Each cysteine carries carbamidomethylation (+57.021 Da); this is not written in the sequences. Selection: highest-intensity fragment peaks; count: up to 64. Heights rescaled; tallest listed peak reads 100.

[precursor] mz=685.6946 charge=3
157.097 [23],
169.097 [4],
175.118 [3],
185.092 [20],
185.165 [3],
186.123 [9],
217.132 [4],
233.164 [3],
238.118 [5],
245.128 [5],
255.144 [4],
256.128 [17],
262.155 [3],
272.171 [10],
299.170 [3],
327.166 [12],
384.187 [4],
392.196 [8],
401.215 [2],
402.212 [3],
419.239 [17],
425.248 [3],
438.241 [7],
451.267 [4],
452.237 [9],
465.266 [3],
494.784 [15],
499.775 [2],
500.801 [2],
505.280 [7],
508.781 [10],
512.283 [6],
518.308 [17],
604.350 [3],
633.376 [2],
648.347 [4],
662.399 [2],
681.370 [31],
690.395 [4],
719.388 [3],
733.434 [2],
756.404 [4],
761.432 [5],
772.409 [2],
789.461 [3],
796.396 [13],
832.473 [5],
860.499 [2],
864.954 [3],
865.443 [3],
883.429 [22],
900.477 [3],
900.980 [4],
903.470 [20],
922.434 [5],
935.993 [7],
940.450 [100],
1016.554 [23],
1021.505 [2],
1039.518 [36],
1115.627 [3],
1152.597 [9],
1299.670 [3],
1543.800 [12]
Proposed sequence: SPAAGKPFFLVGSDYVFPR (confidence 99%)
Modified residues: none
Chemical formula: C99H143N23O25
Monoisotopic mass: 2054.0625 Da
Precursor error: -0.3 ppm
Share of listed intensity explained: 86%
Precursor neutral mass: 2054.062 Da
Fragment matches:
940.450 y8
1039.518 y9
681.370 y5
157.097 a2
1016.554 b10
883.429 y7
185.092 b2
903.470 b9
419.239 y3
256.128 b3
518.308 y4
796.396 y6
1543.800 y13
327.166 b4
272.171 y2
508.781 b10^2+
452.237 b9^2+
1152.597 y10
186.123 internal GK
392.196 internal PFF
935.993 y17^2+
505.280 internal PFFL
512.283 b6
245.128 internal PF
922.434 y8-H2O
238.118 b3-H2O
255.144 y2-NH3
900.980 y16^2+ isotope
384.187 b5
217.132 internal PF-CO
756.404 b8
169.097 internal PA
175.118 y1
604.350 internal PFFLV
299.170 a4
1115.627 b11
900.477 y16^2+
864.954 y15^2+
402.212 y3-NH3
425.248 internal PAAGK
1299.670 y11
1021.505 y9-H2O
499.775 b10-H2O^2+

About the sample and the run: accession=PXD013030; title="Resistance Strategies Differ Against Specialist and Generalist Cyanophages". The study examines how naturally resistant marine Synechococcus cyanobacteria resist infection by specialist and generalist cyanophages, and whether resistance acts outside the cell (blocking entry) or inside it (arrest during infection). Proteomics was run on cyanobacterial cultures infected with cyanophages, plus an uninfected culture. Conditions of this sample: organism: Synechococcus; treatment: uninfected. Protease: trypsin. Instrument = Q Exactive; fragmentation = HCD.